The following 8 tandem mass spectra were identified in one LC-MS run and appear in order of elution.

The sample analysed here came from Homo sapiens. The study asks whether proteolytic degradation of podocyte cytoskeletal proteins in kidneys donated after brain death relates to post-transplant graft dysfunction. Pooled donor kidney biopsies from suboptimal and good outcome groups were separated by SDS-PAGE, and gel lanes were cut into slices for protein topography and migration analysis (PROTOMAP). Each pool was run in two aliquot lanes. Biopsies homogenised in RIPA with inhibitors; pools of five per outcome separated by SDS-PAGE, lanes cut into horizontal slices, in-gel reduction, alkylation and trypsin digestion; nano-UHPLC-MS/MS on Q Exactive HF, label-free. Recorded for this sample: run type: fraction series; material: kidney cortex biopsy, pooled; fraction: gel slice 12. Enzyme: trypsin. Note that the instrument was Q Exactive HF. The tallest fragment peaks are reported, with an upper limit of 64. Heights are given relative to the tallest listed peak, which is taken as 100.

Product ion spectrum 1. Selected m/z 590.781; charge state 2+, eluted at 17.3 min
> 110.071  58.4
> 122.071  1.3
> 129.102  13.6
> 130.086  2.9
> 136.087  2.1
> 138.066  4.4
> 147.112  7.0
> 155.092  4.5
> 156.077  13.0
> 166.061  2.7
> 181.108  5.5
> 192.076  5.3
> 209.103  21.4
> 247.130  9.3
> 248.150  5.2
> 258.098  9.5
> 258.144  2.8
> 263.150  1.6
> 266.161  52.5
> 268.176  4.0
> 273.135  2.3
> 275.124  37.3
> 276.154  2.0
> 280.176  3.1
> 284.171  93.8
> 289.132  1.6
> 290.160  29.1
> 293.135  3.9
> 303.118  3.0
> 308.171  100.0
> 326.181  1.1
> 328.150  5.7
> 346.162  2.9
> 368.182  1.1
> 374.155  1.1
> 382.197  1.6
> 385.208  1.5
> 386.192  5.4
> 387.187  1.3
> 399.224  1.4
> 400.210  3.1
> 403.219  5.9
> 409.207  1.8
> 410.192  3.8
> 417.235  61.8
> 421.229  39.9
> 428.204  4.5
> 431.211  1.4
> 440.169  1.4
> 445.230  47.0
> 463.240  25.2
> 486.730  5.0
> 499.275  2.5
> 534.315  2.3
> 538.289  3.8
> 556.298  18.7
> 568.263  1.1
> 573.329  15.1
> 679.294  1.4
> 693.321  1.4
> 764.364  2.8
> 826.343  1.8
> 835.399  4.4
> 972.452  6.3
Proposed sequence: AHHAAC(+57.02)KEEK
Match confidence: almost certain
Measured neutral mass: 1179.547 Da; Order not shown by the fragments: A1-H2, C6-E8
Peak annotations:
> 110.071  58.4 [imm H]
> 122.071  1.3 [?]
> 129.102  13.6 [y_1-H2O]
> 130.086  2.9 [y_1-NH3]
> 136.087  2.1 [?]
> 138.066  4.4 [?]
> 147.112  7.0 [y_1]
> 155.092  4.5 [?]
> 156.077  13.0 [?]
> 166.061  2.7 [?]
> 181.108  5.5 [a_2]
> 192.076  5.3 [?]
> 209.103  21.4 [b_2]
> 247.130  9.3 [?]
> 248.150  5.2 [?]
> 258.098  9.5 [?]
> 258.144  2.8 [y_2-H2O]
> 263.150  1.6 [?]
> 266.161  52.5 [?]
> 268.176  4.0 [?]
> 273.135  2.3 [?]
> 275.124  37.3 [?]
> 276.154  2.0 [y_2]
> 280.176  3.1 [?]
> 284.171  93.8 [?]
> 289.132  1.6 [?]
> 290.160  29.1 [?]
> 293.135  3.9 [?]
> 303.118  3.0 [?]
> 308.171  100.0 [?]
> 326.181  1.1 [?]
> 328.150  5.7 [b_3-H2O]
> 346.162  2.9 [b_3]
> 368.182  1.1 [?]
> 374.155  1.1 [?]
> 382.197  1.6 [?]
> 385.208  1.5 [?]
> 386.192  5.4 [?]
> 387.187  1.3 [y_3-H2O]
> 399.224  1.4 [?]
> 400.210  3.1 [?]
> 403.219  5.9 [?]
> 409.207  1.8 [?]
> 410.192  3.8 [?]
> 417.235  61.8 [?]
> 421.229  39.9 [?]
> 428.204  4.5 [?]
> 431.211  1.4 [?]
> 440.169  1.4 [?]
> 445.230  47.0 [?]
> 463.240  25.2 [?]
> 486.730  5.0 [y_8++]
> 499.275  2.5 [?]
> 534.315  2.3 [?]
> 538.289  3.8 [?]
> 556.298  18.7 [?]
> 568.263  1.1 [?]
> 573.329  15.1 [?]
> 679.294  1.4 [?]
> 693.321  1.4 [y_5]
> 764.364  2.8 [y_6]
> 826.343  1.8 [?]
> 835.399  4.4 [y_7]
> 972.452  6.3 [y_8]

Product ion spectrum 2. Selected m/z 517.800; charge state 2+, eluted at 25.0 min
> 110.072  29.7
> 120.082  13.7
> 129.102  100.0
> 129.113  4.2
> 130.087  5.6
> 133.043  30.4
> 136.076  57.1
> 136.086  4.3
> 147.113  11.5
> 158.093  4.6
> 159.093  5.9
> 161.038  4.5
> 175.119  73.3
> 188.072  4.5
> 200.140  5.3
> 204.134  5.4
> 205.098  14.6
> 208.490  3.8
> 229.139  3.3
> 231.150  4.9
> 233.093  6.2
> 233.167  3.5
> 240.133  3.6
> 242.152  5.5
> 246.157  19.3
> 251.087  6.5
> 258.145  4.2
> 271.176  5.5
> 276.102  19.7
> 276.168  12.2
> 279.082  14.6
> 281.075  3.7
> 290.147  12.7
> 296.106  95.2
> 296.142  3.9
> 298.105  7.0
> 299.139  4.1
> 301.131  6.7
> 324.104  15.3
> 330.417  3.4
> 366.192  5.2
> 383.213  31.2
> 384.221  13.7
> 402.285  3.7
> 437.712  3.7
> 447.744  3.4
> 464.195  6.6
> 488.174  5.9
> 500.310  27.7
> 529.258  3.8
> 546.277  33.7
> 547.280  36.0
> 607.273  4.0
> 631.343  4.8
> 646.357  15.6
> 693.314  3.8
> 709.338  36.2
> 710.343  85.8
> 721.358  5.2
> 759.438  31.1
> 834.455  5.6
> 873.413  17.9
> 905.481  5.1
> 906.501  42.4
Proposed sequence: KFIEDRVK
Match confidence: highly likely
Measured neutral mass: 1033.585 Da; Order not shown by the fragments: E4-D5, R6-V7
Peak annotations:
> 110.072  29.7 [?]
> 120.082  13.7 [imm F]
> 129.102  100.0 [y_1-H2O]
> 129.113  4.2 [imm R]
> 130.087  5.6 [y_1-NH3]
> 133.043  30.4 [?]
> 136.076  57.1 [?]
> 136.086  4.3 [?]
> 147.113  11.5 [y_1]
> 158.093  4.6 [?]
> 159.093  5.9 [?]
> 161.038  4.5 [?]
> 175.119  73.3 [?]
> 188.072  4.5 [?]
> 200.140  5.3 [?]
> 204.134  5.4 [?]
> 205.098  14.6 [?]
> 208.490  3.8 [?]
> 229.139  3.3 [?]
> 231.150  4.9 [?]
> 233.093  6.2 [?]
> 233.167  3.5 [?]
> 240.133  3.6 [?]
> 242.152  5.5 [?]
> 246.157  19.3 [?]
> 251.087  6.5 [?]
> 258.145  4.2 [?]
> 271.176  5.5 [?]
> 276.102  19.7 [?]
> 276.168  12.2 [b_2]
> 279.082  14.6 [?]
> 281.075  3.7 [?]
> 290.147  12.7 [?]
> 296.106  95.2 [?]
> 296.142  3.9 [?]
> 298.105  7.0 [?]
> 299.139  4.1 [?]
> 301.131  6.7 [?]
> 324.104  15.3 [?]
> 330.417  3.4 [?]
> 366.192  5.2 [?]
> 383.213  31.2 [?]
> 384.221  13.7 [?]
> 402.285  3.7 [y_3]
> 437.712  3.7 [?]
> 447.744  3.4 [?]
> 464.195  6.6 [?]
> 488.174  5.9 [?]
> 500.310  27.7 [?]
> 529.258  3.8 [?]
> 546.277  33.7 [?]
> 547.280  36.0 [?]
> 607.273  4.0 [?]
> 631.343  4.8 [?]
> 646.357  15.6 [y_5]
> 693.314  3.8 [?]
> 709.338  36.2 [?]
> 710.343  85.8 [?]
> 721.358  5.2 [?]
> 759.438  31.1 [y_6]
> 834.455  5.6 [?]
> 873.413  17.9 [?]
> 905.481  5.1 [?]
> 906.501  42.4 [y_7]

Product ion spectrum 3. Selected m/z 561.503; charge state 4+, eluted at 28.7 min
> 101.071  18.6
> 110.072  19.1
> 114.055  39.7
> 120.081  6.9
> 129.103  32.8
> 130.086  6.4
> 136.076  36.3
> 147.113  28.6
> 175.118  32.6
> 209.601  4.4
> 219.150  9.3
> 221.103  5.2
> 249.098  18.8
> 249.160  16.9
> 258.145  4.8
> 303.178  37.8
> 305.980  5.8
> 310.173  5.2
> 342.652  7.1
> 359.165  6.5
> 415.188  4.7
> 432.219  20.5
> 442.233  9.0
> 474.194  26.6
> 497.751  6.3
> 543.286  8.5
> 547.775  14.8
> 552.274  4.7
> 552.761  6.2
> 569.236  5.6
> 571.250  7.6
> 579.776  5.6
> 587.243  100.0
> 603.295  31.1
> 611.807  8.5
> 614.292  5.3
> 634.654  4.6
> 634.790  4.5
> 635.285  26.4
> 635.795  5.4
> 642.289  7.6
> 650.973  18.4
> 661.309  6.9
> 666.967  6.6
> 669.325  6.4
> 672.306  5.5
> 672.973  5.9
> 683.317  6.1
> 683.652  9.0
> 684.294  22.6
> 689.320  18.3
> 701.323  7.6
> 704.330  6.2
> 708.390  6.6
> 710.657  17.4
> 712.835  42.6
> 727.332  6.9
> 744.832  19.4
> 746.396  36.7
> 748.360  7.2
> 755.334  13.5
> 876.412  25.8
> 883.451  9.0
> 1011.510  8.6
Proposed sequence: (+42.01)-ADSRDPASDQM(+15.99)QHWKEQR
Match confidence: almost certain
Measured neutral mass: 2241.983 Da; Order not shown by the fragments: S3-D5, D9-Q10, W14-K15
Peak annotations:
> 101.071  18.6 [imm Q]
> 110.072  19.1 [imm H]
> 114.055  39.7 [b_1]
> 120.081  6.9 [?]
> 129.103  32.8 [?]
> 130.086  6.4 [?]
> 136.076  36.3 [?]
> 147.113  28.6 [?]
> 175.118  32.6 [y_1]
> 209.601  4.4 [?]
> 219.150  9.3 [?]
> 221.103  5.2 [?]
> 249.098  18.8 [?]
> 249.160  16.9 [?]
> 258.145  4.8 [internal-KE]
> 303.178  37.8 [y_2]
> 305.980  5.8 [?]
> 310.173  5.2 [?]
> 342.652  7.1 [b_6++]
> 359.165  6.5 [internal-DSR]
> 415.188  4.7 [y_3-NH3]
> 432.219  20.5 [y_3]
> 442.233  9.0 [y_6++]
> 474.194  26.6 [internal-DSRD]
> 497.751  6.3 [y_7-NH3++]
> 543.286  8.5 [y_4-NH3]
> 547.775  14.8 [y_8-CH4SO++]
> 552.274  4.7 [?]
> 552.761  6.2 [?]
> 569.236  5.6 [b_5-H2O]
> 571.250  7.6 [?]
> 579.776  5.6 [y_8++]
> 587.243  100.0 [b_5]
> 603.295  31.1 [?]
> 611.807  8.5 [?]
> 614.292  5.3 [?]
> 634.654  4.6 [?]
> 634.790  4.5 [y_9-H2O++]
> 635.285  26.4 [y_9-NH3++]
> 635.795  5.4 [?]
> 642.289  7.6 [?]
> 650.973  18.4 [?]
> 661.309  6.9 [?]
> 666.967  6.6 [?]
> 669.325  6.4 [y_10-CH4SO++]
> 672.306  5.5 [y_16+++]
> 672.973  5.9 [?]
> 683.317  6.1 [?]
> 683.652  9.0 [?]
> 684.294  22.6 [b_6]
> 689.320  18.3 [?]
> 701.323  7.6 [y_10++]
> 704.330  6.2 [?]
> 708.390  6.6 [?]
> 710.657  17.4 [y_17+++]
> 712.835  42.6 [y_11-CH4SO++]
> 727.332  6.9 [a_7]
> 744.832  19.4 [y_11++]
> 746.396  36.7 [y_5]
> 748.360  7.2 [?]
> 755.334  13.5 [b_7]
> 876.412  25.8 [?]
> 883.451  9.0 [y_6]
> 1011.510  8.6 [y_7]

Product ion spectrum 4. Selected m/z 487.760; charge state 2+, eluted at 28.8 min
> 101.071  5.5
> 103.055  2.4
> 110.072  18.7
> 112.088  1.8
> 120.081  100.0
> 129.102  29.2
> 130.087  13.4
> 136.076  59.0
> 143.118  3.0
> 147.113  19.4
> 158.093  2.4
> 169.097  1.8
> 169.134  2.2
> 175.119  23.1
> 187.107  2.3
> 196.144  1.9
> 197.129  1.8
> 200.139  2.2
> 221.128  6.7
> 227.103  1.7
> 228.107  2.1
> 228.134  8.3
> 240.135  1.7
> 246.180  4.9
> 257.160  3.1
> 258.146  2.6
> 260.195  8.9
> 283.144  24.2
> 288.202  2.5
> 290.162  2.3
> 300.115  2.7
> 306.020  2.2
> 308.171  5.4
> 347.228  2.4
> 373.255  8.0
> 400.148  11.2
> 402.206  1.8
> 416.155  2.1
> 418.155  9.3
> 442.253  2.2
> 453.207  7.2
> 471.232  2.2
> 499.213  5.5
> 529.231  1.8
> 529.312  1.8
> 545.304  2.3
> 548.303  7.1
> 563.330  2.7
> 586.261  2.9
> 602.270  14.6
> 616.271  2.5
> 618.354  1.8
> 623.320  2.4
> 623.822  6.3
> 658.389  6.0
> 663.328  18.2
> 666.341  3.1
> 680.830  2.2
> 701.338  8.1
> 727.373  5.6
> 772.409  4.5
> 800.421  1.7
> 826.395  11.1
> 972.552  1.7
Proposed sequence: C(+57.02)RLGDVVR
Match confidence: highly likely
Measured neutral mass: 973.505 Da; Order not shown by the fragments: C1-R2, G4-D5
Peak annotations:
> 101.071  5.5 [?]
> 103.055  2.4 [?]
> 110.072  18.7 [?]
> 112.088  1.8 [imm R-NH3]
> 120.081  100.0 [?]
> 129.102  29.2 [?]
> 130.087  13.4 [?]
> 136.076  59.0 [?]
> 143.118  3.0 [?]
> 147.113  19.4 [?]
> 158.093  2.4 [y_1-NH3]
> 169.097  1.8 [?]
> 169.134  2.2 [?]
> 175.119  23.1 [y_1]
> 187.107  2.3 [?]
> 196.144  1.9 [?]
> 197.129  1.8 [?]
> 200.139  2.2 [?]
> 221.128  6.7 [?]
> 227.103  1.7 [?]
> 228.107  2.1 [?]
> 228.134  8.3 [?]
> 240.135  1.7 [?]
> 246.180  4.9 [?]
> 257.160  3.1 [y_2-NH3]
> 258.146  2.6 [?]
> 260.195  8.9 [?]
> 283.144  24.2 [?]
> 288.202  2.5 [?]
> 290.162  2.3 [?]
> 300.115  2.7 [b_2-NH3]
> 306.020  2.2 [?]
> 308.171  5.4 [?]
> 347.228  2.4 [?]
> 373.255  8.0 [y_3]
> 400.148  11.2 [?]
> 402.206  1.8 [?]
> 416.155  2.1 [?]
> 418.155  9.3 [?]
> 442.253  2.2 [?]
> 453.207  7.2 [?]
> 471.232  2.2 [?]
> 499.213  5.5 [?]
> 529.231  1.8 [?]
> 529.312  1.8 [?]
> 545.304  2.3 [y_5]
> 548.303  7.1 [?]
> 563.330  2.7 [?]
> 586.261  2.9 [?]
> 602.270  14.6 [b_5]
> 616.271  2.5 [?]
> 618.354  1.8 [?]
> 623.320  2.4 [?]
> 623.822  6.3 [?]
> 658.389  6.0 [y_6]
> 663.328  18.2 [?]
> 666.341  3.1 [?]
> 680.830  2.2 [?]
> 701.338  8.1 [b_6]
> 727.373  5.6 [?]
> 772.409  4.5 [a_7]
> 800.421  1.7 [b_7]
> 826.395  11.1 [?]
> 972.552  1.7 [?]
Further peaks fit a co-eluting peptide: FYDSNTVK (2+, m/z 487.23): y_1 147.113, y_2 246.180, y_3 347.228, y_5 548.303, y_6 663.328, y_7 826.395

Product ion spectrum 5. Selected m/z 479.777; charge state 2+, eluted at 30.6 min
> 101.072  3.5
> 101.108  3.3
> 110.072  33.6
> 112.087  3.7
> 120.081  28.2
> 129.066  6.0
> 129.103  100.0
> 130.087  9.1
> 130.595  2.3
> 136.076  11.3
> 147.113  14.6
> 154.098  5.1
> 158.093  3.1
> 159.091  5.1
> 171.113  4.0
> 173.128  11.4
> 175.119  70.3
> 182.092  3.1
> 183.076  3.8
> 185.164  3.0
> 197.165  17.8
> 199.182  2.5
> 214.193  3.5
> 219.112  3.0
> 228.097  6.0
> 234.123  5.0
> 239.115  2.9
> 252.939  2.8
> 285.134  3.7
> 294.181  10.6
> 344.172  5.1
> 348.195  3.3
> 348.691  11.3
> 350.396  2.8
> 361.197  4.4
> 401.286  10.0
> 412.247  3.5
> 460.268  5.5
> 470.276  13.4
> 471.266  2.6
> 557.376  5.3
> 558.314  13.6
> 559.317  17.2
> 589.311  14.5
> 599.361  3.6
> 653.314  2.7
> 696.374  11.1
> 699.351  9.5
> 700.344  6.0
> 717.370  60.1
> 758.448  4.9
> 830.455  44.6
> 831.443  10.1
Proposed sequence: KIQEVWR
Match confidence: almost certain
Measured neutral mass: 957.539 Da; Order not shown by the fragments: none
Peak annotations:
> 101.072  3.5 [imm Q]
> 101.108  3.3 [a_1]
> 110.072  33.6 [?]
> 112.087  3.7 [imm R-NH3]
> 120.081  28.2 [?]
> 129.066  6.0 [?]
> 129.103  100.0 [?]
> 130.087  9.1 [?]
> 130.595  2.3 [?]
> 136.076  11.3 [?]
> 147.113  14.6 [?]
> 154.098  5.1 [?]
> 158.093  3.1 [y_1-NH3]
> 159.091  5.1 [imm W]
> 171.113  4.0 [?]
> 173.128  11.4 [?]
> 175.119  70.3 [y_1]
> 182.092  3.1 [?]
> 183.076  3.8 [?]
> 185.164  3.0 [?]
> 197.165  17.8 [?]
> 199.182  2.5 [?]
> 214.193  3.5 [a_2]
> 219.112  3.0 [?]
> 228.097  6.0 [?]
> 234.123  5.0 [?]
> 239.115  2.9 [?]
> 252.939  2.8 [?]
> 285.134  3.7 [?]
> 294.181  10.6 [?]
> 344.172  5.1 [y_2-NH3]
> 348.195  3.3 [?]
> 348.691  11.3 [?]
> 350.396  2.8 [?]
> 361.197  4.4 [y_2]
> 401.286  10.0 [?]
> 412.247  3.5 [?]
> 460.268  5.5 [y_3]
> 470.276  13.4 [?]
> 471.266  2.6 [prec-NH3++]
> 557.376  5.3 [?]
> 558.314  13.6 [?]
> 559.317  17.2 [?]
> 589.311  14.5 [y_4]
> 599.361  3.6 [?]
> 653.314  2.7 [?]
> 696.374  11.1 [?]
> 699.351  9.5 [?]
> 700.344  6.0 [y_5-NH3]
> 717.370  60.1 [y_5]
> 758.448  4.9 [?]
> 830.455  44.6 [y_6]
> 831.443  10.1 [?]

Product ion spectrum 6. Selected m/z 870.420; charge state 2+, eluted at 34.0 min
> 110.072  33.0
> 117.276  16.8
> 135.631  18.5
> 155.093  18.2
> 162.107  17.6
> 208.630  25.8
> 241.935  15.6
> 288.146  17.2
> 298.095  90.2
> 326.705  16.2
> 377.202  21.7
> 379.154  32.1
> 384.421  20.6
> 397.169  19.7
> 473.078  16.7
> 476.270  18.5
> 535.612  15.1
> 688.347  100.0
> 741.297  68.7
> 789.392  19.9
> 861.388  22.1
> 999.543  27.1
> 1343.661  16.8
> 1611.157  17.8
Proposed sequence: HC(+57.02)VSAGEPITPDVTEK
Match confidence: highly likely
Measured neutral mass: 1738.825 Da; Order not shown by the fragments: H1-C2, S4-E7, P8-I9, P11-D12, T14-K16
Peak annotations:
> 110.072  33.0 [imm H]
> 117.276  16.8 [?]
> 135.631  18.5 [?]
> 155.093  18.2 [?]
> 162.107  17.6 [?]
> 208.630  25.8 [?]
> 241.935  15.6 [?]
> 288.146  17.2 [?]
> 298.095  90.2 [b_2]
> 326.705  16.2 [?]
> 377.202  21.7 [y_3]
> 379.154  32.1 [b_3-H2O]
> 384.421  20.6 [?]
> 397.169  19.7 [b_3]
> 473.078  16.7 [?]
> 476.270  18.5 [y_4]
> 535.612  15.1 [?]
> 688.347  100.0 [y_6]
> 741.297  68.7 [b_7]
> 789.392  19.9 [y_7]
> 861.388  22.1 [?]
> 999.543  27.1 [?]
> 1343.661  16.8 [y_13]
> 1611.157  17.8 [?]

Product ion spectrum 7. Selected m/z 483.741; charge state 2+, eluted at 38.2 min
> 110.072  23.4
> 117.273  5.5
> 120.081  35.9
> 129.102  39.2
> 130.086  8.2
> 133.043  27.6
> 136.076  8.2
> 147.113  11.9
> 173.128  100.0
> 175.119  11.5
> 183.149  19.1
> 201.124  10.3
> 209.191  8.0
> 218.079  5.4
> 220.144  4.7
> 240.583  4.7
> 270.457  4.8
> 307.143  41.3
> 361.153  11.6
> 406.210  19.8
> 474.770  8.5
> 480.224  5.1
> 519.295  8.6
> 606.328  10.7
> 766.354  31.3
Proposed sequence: SLC(+57.02)SLVC(+57.02)K
Match confidence: almost certain
Measured neutral mass: 965.467 Da; Order not shown by the fragments: S1-L2
Peak annotations:
> 110.072  23.4 [?]
> 117.273  5.5 [?]
> 120.081  35.9 [?]
> 129.102  39.2 [y_1-H2O]
> 130.086  8.2 [y_1-NH3]
> 133.043  27.6 [imm C(cam)]
> 136.076  8.2 [?]
> 147.113  11.9 [y_1]
> 173.128  100.0 [a_2]
> 175.119  11.5 [?]
> 183.149  19.1 [?]
> 201.124  10.3 [b_2]
> 209.191  8.0 [?]
> 218.079  5.4 [?]
> 220.144  4.7 [?]
> 240.583  4.7 [?]
> 270.457  4.8 [?]
> 307.143  41.3 [y_2]
> 361.153  11.6 [b_3]
> 406.210  19.8 [y_3]
> 474.770  8.5 [?]
> 480.224  5.1 [?]
> 519.295  8.6 [y_4]
> 606.328  10.7 [y_5]
> 766.354  31.3 [y_6]

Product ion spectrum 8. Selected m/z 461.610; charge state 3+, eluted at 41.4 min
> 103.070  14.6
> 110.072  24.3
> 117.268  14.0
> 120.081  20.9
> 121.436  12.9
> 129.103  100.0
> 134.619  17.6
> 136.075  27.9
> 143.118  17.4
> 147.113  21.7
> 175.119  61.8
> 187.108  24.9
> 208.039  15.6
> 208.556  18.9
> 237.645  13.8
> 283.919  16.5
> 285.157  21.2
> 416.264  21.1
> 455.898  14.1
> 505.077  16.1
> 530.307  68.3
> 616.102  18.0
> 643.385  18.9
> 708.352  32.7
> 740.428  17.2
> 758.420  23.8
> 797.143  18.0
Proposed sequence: KVVQGIDLNQIR
Match confidence: highly likely
Measured neutral mass: 1381.808 Da; Order not shown by the fragments: K1-I6, Q10-I11
Peak annotations:
> 103.070  14.6 [?]
> 110.072  24.3 [?]
> 117.268  14.0 [?]
> 120.081  20.9 [?]
> 121.436  12.9 [?]
> 129.103  100.0 [?]
> 134.619  17.6 [?]
> 136.075  27.9 [?]
> 143.118  17.4 [?]
> 147.113  21.7 [?]
> 175.119  61.8 [y_1]
> 187.108  24.9 [?]
> 208.039  15.6 [?]
> 208.556  18.9 [?]
> 237.645  13.8 [?]
> 283.919  16.5 [?]
> 285.157  21.2 [internal-VQG]
> 416.264  21.1 [y_3]
> 455.898  14.1 [?]
> 505.077  16.1 [?]
> 530.307  68.3 [y_4]
> 616.102  18.0 [?]
> 643.385  18.9 [y_5]
> 708.352  32.7 [?]
> 740.428  17.2 [b_7]
> 758.420  23.8 [y_6]
> 797.143  18.0 [?]